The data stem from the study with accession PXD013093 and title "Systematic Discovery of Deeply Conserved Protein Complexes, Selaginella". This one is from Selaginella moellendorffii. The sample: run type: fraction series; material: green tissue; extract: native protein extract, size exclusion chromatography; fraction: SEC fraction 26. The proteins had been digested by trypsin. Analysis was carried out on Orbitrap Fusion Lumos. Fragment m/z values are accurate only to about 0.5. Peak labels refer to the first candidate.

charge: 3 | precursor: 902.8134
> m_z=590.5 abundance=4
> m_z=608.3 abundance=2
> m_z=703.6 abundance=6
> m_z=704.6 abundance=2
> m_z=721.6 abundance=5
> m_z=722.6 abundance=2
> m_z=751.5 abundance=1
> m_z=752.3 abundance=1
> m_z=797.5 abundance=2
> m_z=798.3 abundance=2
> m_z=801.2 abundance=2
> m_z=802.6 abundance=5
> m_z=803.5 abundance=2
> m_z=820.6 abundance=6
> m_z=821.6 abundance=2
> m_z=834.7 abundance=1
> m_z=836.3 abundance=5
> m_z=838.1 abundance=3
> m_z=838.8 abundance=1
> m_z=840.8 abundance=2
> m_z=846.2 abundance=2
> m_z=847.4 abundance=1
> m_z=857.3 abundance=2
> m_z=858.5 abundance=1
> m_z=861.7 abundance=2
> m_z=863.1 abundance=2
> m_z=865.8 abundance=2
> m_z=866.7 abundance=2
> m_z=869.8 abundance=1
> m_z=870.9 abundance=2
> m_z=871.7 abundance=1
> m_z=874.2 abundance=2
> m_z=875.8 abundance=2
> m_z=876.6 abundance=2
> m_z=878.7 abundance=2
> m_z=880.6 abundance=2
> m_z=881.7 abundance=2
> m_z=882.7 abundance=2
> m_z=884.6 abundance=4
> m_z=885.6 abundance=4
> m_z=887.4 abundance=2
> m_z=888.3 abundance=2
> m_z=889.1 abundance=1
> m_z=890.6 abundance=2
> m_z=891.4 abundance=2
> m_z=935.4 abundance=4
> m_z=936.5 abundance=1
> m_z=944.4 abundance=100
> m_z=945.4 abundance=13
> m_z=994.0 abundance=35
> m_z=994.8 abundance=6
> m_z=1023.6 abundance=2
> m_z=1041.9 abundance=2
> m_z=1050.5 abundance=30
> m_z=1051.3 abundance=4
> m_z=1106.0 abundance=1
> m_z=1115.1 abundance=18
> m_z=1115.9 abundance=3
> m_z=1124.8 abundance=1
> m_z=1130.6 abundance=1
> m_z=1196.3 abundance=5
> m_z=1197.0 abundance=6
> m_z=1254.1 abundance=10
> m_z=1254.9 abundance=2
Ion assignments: 944.4 y17^2; 994.0 y18^2; 1050.5 y19^2; 1196.3 y21^2; 1254.1 y22^2; 608.3 b5; 721.6 b6; 820.6 b7; 590.5 b5-H2O; 802.6 b7-H2O; 1115.1 y20^2 or b20^2; 722.6 b6 iso1; 803.5 b7-H2O iso1; 821.6 b7 iso1
Match: SLDYELVPVNLATGEHKHPQFLAK (0.99)
PTMs: none
Calculated monoisotopic mass: 2705.4177 Da
Mass error: +0.2 ppm
Bonds covered: 5 of 23
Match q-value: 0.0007
Protein match: glutathione transferase (SELMODRAFT_142654, D8R0M0)
Residues: 25-48
Neutral mass: 2705.418 Da
Residues the ladder does not order: S1-L2, Y4-E5, P8-K24